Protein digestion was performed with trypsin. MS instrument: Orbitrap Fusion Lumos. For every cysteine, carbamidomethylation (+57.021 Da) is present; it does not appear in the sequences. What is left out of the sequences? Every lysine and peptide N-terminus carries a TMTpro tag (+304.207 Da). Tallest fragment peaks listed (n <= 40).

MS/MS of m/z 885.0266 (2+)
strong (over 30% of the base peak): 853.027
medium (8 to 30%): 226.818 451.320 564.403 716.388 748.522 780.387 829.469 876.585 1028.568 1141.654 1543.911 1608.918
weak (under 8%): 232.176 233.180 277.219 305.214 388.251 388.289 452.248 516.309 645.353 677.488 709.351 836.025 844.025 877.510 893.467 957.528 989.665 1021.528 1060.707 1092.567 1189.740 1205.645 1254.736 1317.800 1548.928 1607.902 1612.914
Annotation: 305.21 intact tag, 451.32 y1, 452.25 b1, 516.31 b3-CH4SO, 564.40 y2, 645.35 b4-CH4SO, 677.49 y3, 709.35 b4, 716.39 b5-CH4SO, 748.52 y4, 780.39 b5, 829.47 b6-CH4SO, 853.03 precursor-CH4SO^2, 876.59 y5, 893.47 b6, 957.53 b7-CH4SO, 989.67 y6, 1021.53 b7, 1028.57 b8-CH4SO, 1060.71 y7, 1092.57 b8, 1141.65 b9-CH4SO, 1189.74 y8, 1205.65 b9, 1254.74 b10-CH4SO, 1317.80 y10
Top hit: M[Oxidation]GAEAIQALLK (99%)
Modifications: oxidation on M1 | Elemental formula: C66[13C]14H139N15[15N]4O22S | Theoretical neutral mass: 1768.0414 Da | Mass error: -1.5 ppm | Backbone bonds with an ion: 9 of 10 | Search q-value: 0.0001 | Precursor neutral mass: 1768.039 Da | Order not fixed by the main ion series: G2-A3